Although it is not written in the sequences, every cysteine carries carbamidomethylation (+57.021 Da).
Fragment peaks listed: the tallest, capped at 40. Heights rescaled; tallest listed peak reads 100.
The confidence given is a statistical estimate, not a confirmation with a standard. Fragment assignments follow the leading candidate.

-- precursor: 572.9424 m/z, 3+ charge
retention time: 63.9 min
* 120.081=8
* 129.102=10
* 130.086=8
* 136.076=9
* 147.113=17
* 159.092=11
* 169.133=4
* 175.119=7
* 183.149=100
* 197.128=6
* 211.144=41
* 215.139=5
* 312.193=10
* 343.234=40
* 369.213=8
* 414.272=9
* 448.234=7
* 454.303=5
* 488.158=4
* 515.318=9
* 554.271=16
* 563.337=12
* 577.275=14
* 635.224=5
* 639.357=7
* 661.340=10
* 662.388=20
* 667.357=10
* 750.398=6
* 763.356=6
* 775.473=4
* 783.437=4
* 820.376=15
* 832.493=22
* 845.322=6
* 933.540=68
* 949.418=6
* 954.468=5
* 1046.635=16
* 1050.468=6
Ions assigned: 175.119: y1; 448.234: y3; 577.275: y4; 763.356: y5; 820.376: y6; 949.418: y7; 1050.468: y8; 554.271: b4; 667.357: b5; 954.468: b8; 750.398: b6-H2O; 639.357: a5; 120.081: immonium F; 136.076: immonium Y; 159.092: immonium W
ID: RSFYITEGWECIR
Match confidence: 0.99
PTMs: only the fixed ones; Elemental formula: C77H113N21O22S; Theoretical neutral mass: 1715.8090 Da; Mass error: -2.1 ppm; Cleavages seen: 8 of 12; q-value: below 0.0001; Taxon: Dicentrarchus labrax

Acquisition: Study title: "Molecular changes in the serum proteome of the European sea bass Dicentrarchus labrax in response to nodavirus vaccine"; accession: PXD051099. The origin of the sample is Dicentrarchus labrax. Recorded for this sample: material: blood serum. Proteins were subjected to digestion with trypsin. The mass spectrometer used for acquisition was Orbitrap Exploris 480.